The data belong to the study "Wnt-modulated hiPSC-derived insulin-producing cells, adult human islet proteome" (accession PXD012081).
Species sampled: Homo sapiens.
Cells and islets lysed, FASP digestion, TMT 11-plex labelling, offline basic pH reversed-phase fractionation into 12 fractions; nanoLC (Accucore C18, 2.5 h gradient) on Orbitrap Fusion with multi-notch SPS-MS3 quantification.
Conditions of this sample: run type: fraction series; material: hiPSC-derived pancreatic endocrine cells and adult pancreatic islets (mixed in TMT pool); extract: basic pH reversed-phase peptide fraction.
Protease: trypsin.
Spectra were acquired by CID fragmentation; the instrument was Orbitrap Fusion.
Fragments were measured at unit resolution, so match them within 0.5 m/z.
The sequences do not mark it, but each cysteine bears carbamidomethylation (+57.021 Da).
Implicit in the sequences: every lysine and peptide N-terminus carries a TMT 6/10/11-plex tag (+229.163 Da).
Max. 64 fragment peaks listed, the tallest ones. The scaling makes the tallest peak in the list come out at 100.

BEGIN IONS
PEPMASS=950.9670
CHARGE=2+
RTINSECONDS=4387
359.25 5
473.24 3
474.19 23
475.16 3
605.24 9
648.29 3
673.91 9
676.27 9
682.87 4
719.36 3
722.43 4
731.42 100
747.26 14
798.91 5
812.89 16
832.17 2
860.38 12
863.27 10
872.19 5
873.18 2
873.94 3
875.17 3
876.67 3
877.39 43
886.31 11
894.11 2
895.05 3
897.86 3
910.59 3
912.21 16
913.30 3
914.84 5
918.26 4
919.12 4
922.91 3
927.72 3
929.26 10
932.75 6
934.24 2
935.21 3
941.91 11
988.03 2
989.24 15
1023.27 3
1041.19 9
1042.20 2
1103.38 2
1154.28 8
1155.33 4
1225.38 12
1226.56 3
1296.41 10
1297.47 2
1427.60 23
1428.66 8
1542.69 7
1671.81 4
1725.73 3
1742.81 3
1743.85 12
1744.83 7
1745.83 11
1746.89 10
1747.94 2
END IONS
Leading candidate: EDMAALEKDYEE
Certainty: 99%
Runners-up: nothing close
Modified residues: only the fixed ones
Elemental formula: C76[13C]8H131N15[15N]2O30S
Theoretical neutral mass: 1899.9178 Da
Mass error: +0.9 ppm
Intensity explained: 71%
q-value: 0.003
Measured neutral mass: 1899.919 Da
Termini: one end was not made by the enzyme
Residues whose order the peaks leave open: none
Matched peaks:
ion	m/z
b(9)++	731.42
b(11)++	877.39
y(10)	1427.60
b(2)	474.19
b(10)++	812.89
y(5)	912.21
b(7)	989.24
b(5)	747.26
b(6)	860.38
y(8)	1225.38
prec-H2O++	941.91
y(9)	1296.41
y(6)	1041.19
b(4)	676.27
b(8)++	673.91
b(3)	605.24
y(7)	1154.28
y(10) isotope	1428.66
y(11)	1542.69
b(1)	359.25
y(7) isotope	1155.33
a(5)	719.36
y(5) isotope	913.30
a(11)	1725.73
y(6)-H2O	1023.27
y(8) isotope	1226.56
a(4)	648.29
b(2) isotope	475.16
y(6) isotope	1042.20
y(9) isotope	1297.47